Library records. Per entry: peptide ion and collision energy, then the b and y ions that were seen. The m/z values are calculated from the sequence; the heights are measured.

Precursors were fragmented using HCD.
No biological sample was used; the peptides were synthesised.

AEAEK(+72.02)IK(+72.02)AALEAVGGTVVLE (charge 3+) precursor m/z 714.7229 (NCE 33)
148.060 | 51 = y(1);
201.087 | 29 = b(2);
261.145 | 63 = y(2);
272.124 | 100 = b(3);
401.167 | 6 = b(4);
457.745 | 13 = b(7)++;
493.264 | 16 = b(8)++;
528.782 | 13 = b(9)++;
585.324 | 23 = b(10)++;
601.283 | 23 = b(5);
649.846 | 16 = b(11)++;
685.364 | 12 = b(12)++;
714.367 | 31 = b(6);
914.483 | 21 = b(7);
985.520 | 43 = b(8);
1056.557 | 53 = b(9);
1298.684 | 8 = b(11);
1369.721 | 9 = b(12)

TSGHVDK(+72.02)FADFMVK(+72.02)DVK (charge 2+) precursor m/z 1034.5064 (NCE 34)
147.113 | 46 = y(1);
246.181 | 58 = y(2);
361.208 | 31 = y(3);
383.167 | 100 = b(4);
482.236 | 62 = b(5);
561.324 | 76 = y(4);
565.759 | 20 = b(10)++;
597.263 | 38 = b(6);
639.293 | 10 = b(11)++;
660.393 | 33 = y(5);
791.433 | 16 = y(6);
797.379 | 38 = b(7);
911.956 | 8 = y(14)++;
938.502 | 39 = y(7);
940.467 | 7 = y(15)++;
944.447 | 30 = b(8);
1015.484 | 18 = b(9);
1053.529 | 19 = y(8);
1124.566 | 42 = y(9);
1130.511 | 50 = b(10);
1271.634 | 40 = y(10);
1277.580 | 40 = b(11);
1408.620 | 33 = b(12);
1471.750 | 14 = y(11);
1507.689 | 23 = b(13);
1586.777 | 42 = y(12);
1685.845 | 16 = y(13);
1822.832 | 8 = b(15);
1921.900 | 7 = b(16)

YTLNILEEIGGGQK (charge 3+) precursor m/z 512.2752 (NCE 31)
147.113 | 5 = y(1);
195.111 | 1 = y(4)++;
223.622 | 1 = y(5)++;
265.118 | 9 = b(2);
275.171 | 3 = y(2);
280.164 | 5 = y(6)++;
332.193 | 8 = y(3);
378.202 | 3 = b(3);
389.214 | 16 = y(4);
409.206 | 1 = y(8)++;
446.236 | 100 = y(5);
465.748 | 1 = y(9)++;
492.245 | 20 = b(4);
559.320 | 29 = y(6);
605.329 | 24 = b(5);
688.362 | 23 = y(7);
718.413 | 4 = b(6);
817.405 | 32 = y(8);
847.456 | 4 = b(7);
930.489 | 4 = y(9);
976.499 | 2 = b(8);
1157.616 | 1 = y(11)

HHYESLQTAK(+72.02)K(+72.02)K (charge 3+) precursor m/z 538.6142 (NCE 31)
138.066 | 19 = b(2)++;
147.113 | 32 = y(1);
275.125 | 61 = b(2);
327.635 | 28 = b(5)++;
347.229 | 44 = y(2);
438.188 | 5 = b(3);
448.206 | 32 = b(7)++;
498.730 | 12 = b(8)++;
534.249 | 14 = b(9)++;
547.345 | 23 = y(3);
567.231 | 20 = b(4);
618.382 | 28 = y(4);
654.263 | 65 = b(5);
719.430 | 100 = y(5);
767.347 | 33 = b(6);
847.488 | 21 = y(6);
960.572 | 2 = y(7)

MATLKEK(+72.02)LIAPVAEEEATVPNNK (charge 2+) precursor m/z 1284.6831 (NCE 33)
147.113 | 1 = y(1);
261.156 | 10 = y(2);
375.199 | 5 = y(3);
472.251 | 100 = y(4);
571.320 | 10 = y(5);
672.367 | 6 = y(6);
699.349 | 1 = y(13)++;
743.405 | 5 = y(7);
872.447 | 2 = y(8);
1001.490 | 2 = y(9);
1130.532 | 2 = y(10);
1201.570 | 4 = y(11);
1300.638 | 1 = y(12);
1397.691 | 31 = y(13);
1468.728 | 25 = y(14);
1581.812 | 9 = y(15);
1694.896 | 3 = y(16);
1895.012 | 1 = y(17)

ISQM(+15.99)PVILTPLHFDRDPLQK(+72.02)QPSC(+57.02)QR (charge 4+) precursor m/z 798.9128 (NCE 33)
175.119 | 63 = y(1);
201.123 | 35 = b(2);
303.178 | 12 = y(2);
329.182 | 100 = b(3);
406.208 | 56 = y(9)+++;
476.217 | 79 = b(4);
672.339 | 8 = b(6);
785.423 | 17 = b(7);
999.554 | 18 = b(9);
1209.646 | 22 = b(20)++

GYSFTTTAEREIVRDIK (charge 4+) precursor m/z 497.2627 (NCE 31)
147.113 | 27 = y(1);
221.092 | 33 = b(2);
260.197 | 43 = y(2);
308.124 | 6 = b(3);
372.242 | 2 = y(6)++;
443.921 | 1 = y(11)+++;
477.604 | 5 = y(12)+++;
511.286 | 7 = y(13)+++;
514.814 | 2 = y(8)++;
556.240 | 1 = b(5);
560.309 | 5 = y(14)+++;
579.336 | 3 = y(9)++;
589.320 | 8 = y(15)+++;
614.854 | 13 = y(10)++;
622.283 | 1 = b(11)++;
630.393 | 3 = y(5);
665.378 | 29 = y(11)++;
715.902 | 56 = y(12)++;
743.477 | 1 = y(6);
766.426 | 100 = y(13)++;
839.960 | 3 = y(14)++;
872.520 | 1 = y(7);
883.476 | 1 = y(15)++

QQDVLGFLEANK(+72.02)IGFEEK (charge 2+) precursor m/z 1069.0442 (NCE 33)
147.113 | 11 = y(1);
257.124 | 20 = b(2);
276.155 | 20 = y(2);
372.151 | 29 = b(3);
405.198 | 10 = y(3);
471.220 | 20 = b(4);
552.266 | 15 = y(4);
584.304 | 6 = b(5);
609.288 | 100 = y(5);
641.325 | 3 = b(6);
722.372 | 46 = y(6);
788.394 | 5 = b(7);
883.472 | 6 = y(15)++;
901.478 | 3 = b(8);
922.488 | 24 = y(7);
1030.520 | 2 = b(9);
1036.531 | 24 = y(8);
1107.568 | 34 = y(9);
1215.600 | 3 = b(11);
1236.611 | 33 = y(10);
1349.695 | 32 = y(11);
1496.763 | 12 = y(12);
1553.785 | 48 = y(13);
1666.869 | 17 = y(14);
1765.937 | 5 = y(15);
1880.964 | 3 = y(16)

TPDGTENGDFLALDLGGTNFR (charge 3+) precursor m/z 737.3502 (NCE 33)
175.119 | 100 = y(1);
199.108 | 50 = b(2);
322.187 | 42 = y(2);
594.299 | 30 = y(5);
651.321 | 59 = y(6);
764.405 | 22 = y(7);
879.432 | 43 = y(8);
887.338 | 43 = b(9);
1034.406 | 26 = b(10);
1063.553 | 20 = y(10)

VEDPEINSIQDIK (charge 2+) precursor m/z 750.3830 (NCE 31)
147.113 | 47 = y(1);
229.118 | 75 = b(2);
260.197 | 34 = y(2);
344.145 | 66 = b(3);
375.224 | 31 = y(3);
409.224 | 5 = y(7)++;
503.282 | 26 = y(4);
570.241 | 29 = b(5);
578.814 | 100 = y(10)++;
616.366 | 23 = y(5);
636.328 | 24 = y(11)++;
683.325 | 8 = b(6);
703.398 | 23 = y(6);
797.368 | 1 = b(7);
817.441 | 78 = y(7);
930.525 | 45 = y(8);
1059.568 | 20 = y(9);
1125.542 | 1 = b(10);
1156.621 | 91 = y(10);
1271.648 | 39 = y(11);
1353.653 | 2 = b(12);
1400.690 | 4 = y(12)

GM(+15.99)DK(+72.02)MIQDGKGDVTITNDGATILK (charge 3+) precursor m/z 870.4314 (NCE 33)
147.113 | 67 = y(1);
187.144 | 17 = y(3)++;
205.064 | 29 = b(2);
260.197 | 30 = y(2);
474.329 | 20 = y(4);
520.207 | 18 = b(4);
602.387 | 41 = y(6);
717.414 | 19 = y(7);
764.332 | 21 = b(6);
831.457 | 36 = y(8);
923.481 | 20 = y(18)++;
932.505 | 100 = y(9);
980.023 | 34 = y(19)++;
1045.589 | 27 = y(10);
1068.483 | 17 = b(20)++;
1146.636 | 53 = y(11);
1417.753 | 30 = y(14)

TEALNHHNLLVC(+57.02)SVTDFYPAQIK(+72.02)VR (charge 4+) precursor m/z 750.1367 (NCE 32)
175.119 | 16 = y(1);
231.098 | 6 = b(2);
274.187 | 3 = y(2);
302.135 | 2 = b(3);
358.227 | 3 = y(5)++;
442.272 | 50 = y(7)++;
459.215 | 5 = b(8)++;
474.303 | 16 = y(3);
515.757 | 10 = b(9)++;
523.803 | 5 = y(8)++;
572.299 | 4 = b(10)++;
587.388 | 15 = y(4);
621.833 | 16 = b(11)++;
651.316 | 4 = b(17)+++;
666.321 | 1 = b(6);
701.848 | 28 = b(12)++;
715.446 | 11 = y(5);
745.364 | 1 = b(13)++;
786.483 | 26 = y(6);
803.379 | 7 = b(7);
878.440 | 2 = y(14)++;
883.536 | 100 = y(7);
902.936 | 1 = b(16)++;
917.422 | 6 = b(8);
927.975 | 2 = y(15)++;
1030.506 | 7 = b(9);
1046.599 | 5 = y(8);
1143.591 | 5 = b(10);
1193.668 | 3 = y(9);
1242.659 | 8 = b(11);
1402.690 | 5 = b(12);
1409.742 | 1 = y(11)